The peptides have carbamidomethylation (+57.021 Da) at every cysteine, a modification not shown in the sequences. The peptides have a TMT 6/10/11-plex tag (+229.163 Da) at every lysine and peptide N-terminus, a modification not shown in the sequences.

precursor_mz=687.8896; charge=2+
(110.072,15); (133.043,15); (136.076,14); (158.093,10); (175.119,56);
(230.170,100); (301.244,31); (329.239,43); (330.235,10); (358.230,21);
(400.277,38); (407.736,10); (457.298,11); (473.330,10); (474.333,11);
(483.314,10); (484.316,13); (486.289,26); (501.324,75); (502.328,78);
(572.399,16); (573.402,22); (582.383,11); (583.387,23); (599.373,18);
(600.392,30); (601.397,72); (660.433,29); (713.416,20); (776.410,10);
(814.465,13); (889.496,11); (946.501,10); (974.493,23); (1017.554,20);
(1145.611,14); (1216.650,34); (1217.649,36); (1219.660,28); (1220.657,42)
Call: QQLNTCLIR
Estimated confidence: near certain
PTMs: only the fixed ones
Calculated mass: 1373.7652 Da
Mass error: -0.4 ppm
Explained intensity: 34%
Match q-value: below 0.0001
Species: Drosophila melanogaster
Neutral mass: 1373.765 Da
Order not shown by the fragments: none
Labelled peaks:
175.12,y1
776.41,y6
889.50,y7
1017.55,y8
358.23,b1
486.29,b2
599.37,b3
713.42,b4
814.47,b5
974.49,b6
158.09,y1-NH3
330.24,a1
946.50,a6
133.04,C(cam) immonium
230.17,whole tag

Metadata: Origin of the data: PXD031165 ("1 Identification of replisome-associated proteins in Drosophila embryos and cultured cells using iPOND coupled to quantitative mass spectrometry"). Species: Drosophila melanogaster. Recorded for this sample: extract: iPOND streptavidin pull-down of EdU-labelled nascent chromatin; multiplexed conditions: EdU pulse and thymidine chase replicates. The digest was prepared with trypsin. Fragmentation mode: HCD.